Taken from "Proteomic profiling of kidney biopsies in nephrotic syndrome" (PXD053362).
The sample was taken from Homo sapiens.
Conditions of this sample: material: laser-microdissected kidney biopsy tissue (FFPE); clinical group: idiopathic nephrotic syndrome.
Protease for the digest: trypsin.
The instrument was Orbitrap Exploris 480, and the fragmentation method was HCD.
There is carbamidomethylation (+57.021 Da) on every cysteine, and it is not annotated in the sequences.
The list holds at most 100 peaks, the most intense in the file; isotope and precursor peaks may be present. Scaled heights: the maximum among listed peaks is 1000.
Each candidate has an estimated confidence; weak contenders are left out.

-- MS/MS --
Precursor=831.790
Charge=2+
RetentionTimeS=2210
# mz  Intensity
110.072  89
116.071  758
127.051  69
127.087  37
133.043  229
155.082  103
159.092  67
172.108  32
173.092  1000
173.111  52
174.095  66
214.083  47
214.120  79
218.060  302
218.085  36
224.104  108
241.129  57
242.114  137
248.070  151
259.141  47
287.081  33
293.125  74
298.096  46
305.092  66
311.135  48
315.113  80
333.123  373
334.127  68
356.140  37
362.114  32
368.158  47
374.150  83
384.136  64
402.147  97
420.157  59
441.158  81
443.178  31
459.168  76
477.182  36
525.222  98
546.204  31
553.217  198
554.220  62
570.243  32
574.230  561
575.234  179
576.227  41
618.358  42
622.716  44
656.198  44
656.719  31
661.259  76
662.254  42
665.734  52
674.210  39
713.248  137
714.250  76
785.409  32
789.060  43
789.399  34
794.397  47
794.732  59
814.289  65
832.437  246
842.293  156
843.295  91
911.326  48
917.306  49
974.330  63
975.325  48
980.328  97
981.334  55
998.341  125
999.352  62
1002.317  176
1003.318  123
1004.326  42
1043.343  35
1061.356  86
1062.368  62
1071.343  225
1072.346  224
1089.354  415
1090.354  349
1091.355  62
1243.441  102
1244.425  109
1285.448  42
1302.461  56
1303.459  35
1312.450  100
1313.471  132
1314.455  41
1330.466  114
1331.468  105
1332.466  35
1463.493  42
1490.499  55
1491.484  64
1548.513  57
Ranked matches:
  GDGWHCECSPGSCGP 99%
Mods: only the fixed ones | Formula: C65H91N21O25S3 | Theoretical neutral mass: 1661.5657 Da | Bond coverage: 10 of 14 | Protein match: Uromodulin (UMOD, P07911) | Termini: one end was not made by the enzyme | Residues whose order the peaks leave open: G1-H5
Peak labels: H immonium at 110.072; y1 at 116.071; C(cam) immonium at 133.043; y2-18 at 155.082; W immonium at 159.092; y2 at 173.092; y2+i at 174.095; int. CG at 218.060; int. SPG-18 at 224.104; int. SPG at 242.114; int. CS at 248.070; int. GSC-18 at 287.081; int. HC at 298.096; int. GSC at 305.092; y3-18 at 315.113; y3 at 333.123; y3+i at 334.127; int. GSCG at 362.114; y4-18 at 402.147; y4 at 420.157; y5-18 at 459.168; y5 at 477.182; a5 at 525.222; b5 at 553.217; b5+i at 554.220; y6 at 574.230; y6+i at 575.234; b12-18^2 at 656.719; y7 at 661.259; b12^2 at 665.734; b6 at 713.248; b6+i at 714.250; b7 at 842.293; b7+i at 843.295; a8 at 974.330; a8+i at 975.325; b8 at 1002.317; b8+i at 1003.318; b8+2i at 1004.326; a9 at 1061.356; a9+i at 1062.368; b9-18 at 1071.343; b9-18+i at 1072.346; b9 at 1089.354; b9+i at 1090.354; b9+2i at 1091.355; b11 at 1243.441; a12 at 1302.461; a12+i at 1303.459; b12-18 at 1312.450; b12 at 1330.466; b12+i at 1331.468; b12+2i at 1332.466; b13 at 1490.499